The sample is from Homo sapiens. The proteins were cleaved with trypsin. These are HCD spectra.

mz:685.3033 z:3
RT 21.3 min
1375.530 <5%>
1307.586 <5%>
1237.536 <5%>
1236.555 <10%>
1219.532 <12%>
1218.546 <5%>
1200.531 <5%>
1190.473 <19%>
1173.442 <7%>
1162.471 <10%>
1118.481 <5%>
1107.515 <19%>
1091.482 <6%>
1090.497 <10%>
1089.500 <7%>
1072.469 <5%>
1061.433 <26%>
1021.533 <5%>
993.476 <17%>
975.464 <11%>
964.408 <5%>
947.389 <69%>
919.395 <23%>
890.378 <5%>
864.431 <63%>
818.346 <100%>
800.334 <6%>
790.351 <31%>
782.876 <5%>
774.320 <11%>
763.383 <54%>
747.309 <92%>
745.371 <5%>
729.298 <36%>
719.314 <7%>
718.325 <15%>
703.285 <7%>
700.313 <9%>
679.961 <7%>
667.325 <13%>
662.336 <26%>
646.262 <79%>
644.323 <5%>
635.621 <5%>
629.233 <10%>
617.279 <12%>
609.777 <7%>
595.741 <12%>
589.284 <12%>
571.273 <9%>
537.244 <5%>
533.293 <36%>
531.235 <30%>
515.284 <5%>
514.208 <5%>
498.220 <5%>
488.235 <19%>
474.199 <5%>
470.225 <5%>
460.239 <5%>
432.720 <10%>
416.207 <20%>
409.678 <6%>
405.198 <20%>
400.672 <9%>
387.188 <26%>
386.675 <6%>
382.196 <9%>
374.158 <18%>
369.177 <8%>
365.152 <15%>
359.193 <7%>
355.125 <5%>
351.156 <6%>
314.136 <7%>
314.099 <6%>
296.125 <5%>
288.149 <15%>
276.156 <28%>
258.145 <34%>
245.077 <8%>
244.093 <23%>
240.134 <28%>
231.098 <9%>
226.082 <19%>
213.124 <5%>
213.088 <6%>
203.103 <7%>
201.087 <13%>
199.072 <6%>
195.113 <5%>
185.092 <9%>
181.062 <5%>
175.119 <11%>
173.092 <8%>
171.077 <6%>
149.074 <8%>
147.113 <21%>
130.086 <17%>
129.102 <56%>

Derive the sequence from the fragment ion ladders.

The neutral mass is 2052.888 Da for the 3+ precursor at m/z 685.3033.

y ions: C-terminus first, starting mass water plus a proton (19.018):
y1 147.113: +128.095 = K
y2 276.156: +129.043 = E
y3 405.198: +129.042 = E
y4 533.293: +128.095 = K
y5 662.336: +129.043 = E
y6 763.383: +101.047 = T
y7 864.431: +101.048 = T
y8 993.476: +129.045 = E
y9 1107.515: +114.039 = N
y10 1236.555: +129.040 = E
y11 1307.586: +71.031 = A
Interval from the last y ion to the full peptide (MH+): 746.31 = an open gap

In the b series, reading runs from the N-terminus and begins at a proton (1.007):
b2 288.149: +287.142 = a gap (could be M + R, or T + W, in either order)
b3 416.207: +128.058 = Q
b4 531.235: +115.028 = a gap consistent with D
b5 646.262: +115.027 = D
b6 747.309: +101.047 = T
b7 818.346: +71.037 = A
b8 947.389: +129.043 = E
b9 1061.433: +114.044 = N
b10 1190.473: +129.040 = E

Sequence with mass gaps: [287.142]Q[115.028]DTAENETTEKEEK.

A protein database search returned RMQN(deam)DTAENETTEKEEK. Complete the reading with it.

287.142 = RM (calculated 287.142)
115.028 = N(deam) (calculated 115.027)
Total: 2052.891 Da calculated, 2052.888 Da from the precursor.

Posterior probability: 0.95
Identified fragments: 129.102 y1-H2O, 130.086 y1-NH3, 147.113 y1, 173.092 internal-TA, 201.087 internal-AE, 203.103 y3²⁺, 213.088 internal-ET-H2O, 231.098 internal-ET, 244.093 internal-QN(deam), 258.145 y2-H2O, 276.156 y2, 288.149 b2, 359.193 internal-TEK, 365.152 b6-H2O²⁺, 374.158 b6²⁺, 382.196 y6²⁺, 387.188 y3-H2O, 400.672 b7-H2O²⁺, 405.198 y3, 409.678 b7²⁺, 416.207 b3, 432.720 y7²⁺, 460.239 internal-TTEK, 474.199 b8²⁺, 488.235 y8-H2O²⁺, 514.208 b4-NH3, 515.284 y4-H2O, 531.235 b4, 533.293 y4, 595.741 b10²⁺, 609.777 y10-H2O²⁺, 629.233 b5-NH3, 644.323 y5-H2O, 646.262 b5, 662.336 y5, 719.314 a6, 729.298 b6-H2O, 745.371 y6-H2O, 747.309 b6, 763.383 y6, 790.351 a7, 800.334 b7-H2O, 818.346 b7, 864.431 y7, 919.395 a8, 947.389 b8, 975.464 y8-H2O, 993.476 y8, 1061.433 b9, 1089.500 y9-H2O, 1090.497 y9-NH3, 1107.515 y9, 1173.442 b10-NH3, 1190.473 b10, 1218.546 y10-H2O, 1219.532 y10-NH3, 1236.555 y10, 1307.586 y11